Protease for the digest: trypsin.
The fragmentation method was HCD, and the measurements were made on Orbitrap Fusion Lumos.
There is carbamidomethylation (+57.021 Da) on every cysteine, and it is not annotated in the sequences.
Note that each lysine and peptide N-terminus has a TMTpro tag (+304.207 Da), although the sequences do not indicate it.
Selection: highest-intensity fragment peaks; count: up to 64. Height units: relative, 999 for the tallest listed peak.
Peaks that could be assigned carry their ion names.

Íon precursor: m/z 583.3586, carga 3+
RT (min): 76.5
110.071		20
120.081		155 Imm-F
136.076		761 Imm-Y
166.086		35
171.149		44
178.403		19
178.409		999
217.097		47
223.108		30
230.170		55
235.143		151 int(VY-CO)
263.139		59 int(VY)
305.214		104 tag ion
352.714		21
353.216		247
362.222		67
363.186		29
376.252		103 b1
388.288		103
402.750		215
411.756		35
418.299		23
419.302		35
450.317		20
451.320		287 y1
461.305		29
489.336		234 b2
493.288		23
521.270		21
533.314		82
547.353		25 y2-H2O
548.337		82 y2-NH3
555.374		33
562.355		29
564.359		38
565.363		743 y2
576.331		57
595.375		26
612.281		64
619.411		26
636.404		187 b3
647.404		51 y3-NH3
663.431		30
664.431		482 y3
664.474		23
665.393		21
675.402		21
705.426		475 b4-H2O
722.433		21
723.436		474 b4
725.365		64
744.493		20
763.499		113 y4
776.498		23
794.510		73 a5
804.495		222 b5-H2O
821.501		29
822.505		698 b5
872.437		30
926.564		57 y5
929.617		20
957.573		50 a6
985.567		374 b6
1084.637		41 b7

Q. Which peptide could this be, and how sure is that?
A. AIFSVYVVNK (99%)

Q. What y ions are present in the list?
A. y1, y2, y3, y4 and y5.

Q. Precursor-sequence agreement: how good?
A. +0.6 ppm, based on a calculated m/z of 583.3583.

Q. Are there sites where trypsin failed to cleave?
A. No missed sites.

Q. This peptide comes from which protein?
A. Trafficking protein particle complex subunit 4 (TRAPPC4, Q9Y296), residues 2 to 11.